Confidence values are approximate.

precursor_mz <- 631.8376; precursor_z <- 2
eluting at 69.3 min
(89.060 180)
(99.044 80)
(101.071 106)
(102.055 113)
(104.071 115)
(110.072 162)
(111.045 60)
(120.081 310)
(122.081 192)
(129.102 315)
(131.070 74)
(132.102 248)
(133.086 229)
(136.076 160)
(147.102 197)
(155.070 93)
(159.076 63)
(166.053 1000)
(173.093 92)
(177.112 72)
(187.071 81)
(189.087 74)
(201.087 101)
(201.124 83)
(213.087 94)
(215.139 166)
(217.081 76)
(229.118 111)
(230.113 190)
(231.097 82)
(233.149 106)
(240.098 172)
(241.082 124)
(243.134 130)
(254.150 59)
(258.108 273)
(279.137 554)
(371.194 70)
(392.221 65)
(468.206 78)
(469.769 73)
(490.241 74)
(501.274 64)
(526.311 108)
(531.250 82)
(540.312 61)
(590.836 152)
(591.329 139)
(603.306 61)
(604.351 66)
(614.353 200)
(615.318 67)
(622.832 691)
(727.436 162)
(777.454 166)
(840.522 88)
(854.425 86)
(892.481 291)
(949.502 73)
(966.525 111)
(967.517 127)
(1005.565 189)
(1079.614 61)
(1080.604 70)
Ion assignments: 101.071 a1, 102.055 imm E, 166.053 y1, 201.124 internal SL, 215.139 y2-CH4SO, 229.118 internal ID, 230.113 a2, 240.098 b2-H2O, 241.082 b2-NH3, 243.134 internal EI, 258.108 b2, 279.137 y2, 371.194 b3, 392.221 y3, 468.206 b4-H2O, 540.312 b10-H2O^2, 622.832 prec-H2O^2, 777.454 y7, 854.425 b8-NH3, 892.481 y8, 966.525 b9-H2O, 967.517 b9-NH3, 1005.565 y9, 1079.614 b10-H2O
Interpretation: QEIDGKSLLLM[Oxidation]
Certainty: 99%
Alternatives: none found
PTMs: oxidation on M11
Chemical formula: C54H95N13O19S
Error: +1.5 ppm
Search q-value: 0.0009
Neutral mass: 1261.661 Da
Residues whose order the peaks leave open: Q1-E2, G5-L8

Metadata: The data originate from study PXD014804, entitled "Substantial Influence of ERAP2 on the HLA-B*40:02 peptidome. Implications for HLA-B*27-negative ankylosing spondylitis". The sample was obtained from Homo sapiens. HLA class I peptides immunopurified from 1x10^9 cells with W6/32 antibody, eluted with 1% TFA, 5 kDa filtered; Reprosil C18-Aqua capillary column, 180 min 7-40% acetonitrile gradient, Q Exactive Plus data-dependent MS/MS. Conditions of this sample: strain: HMy2.C1R transfected with HLA-B*40:02; material: B lymphoblastoid cells; extract: HLA class I-bound peptides (W6/32 immunoaffinity, acid elution). The peptides were analyzed without enzymatic digestion. Fragment ions were generated by HCD.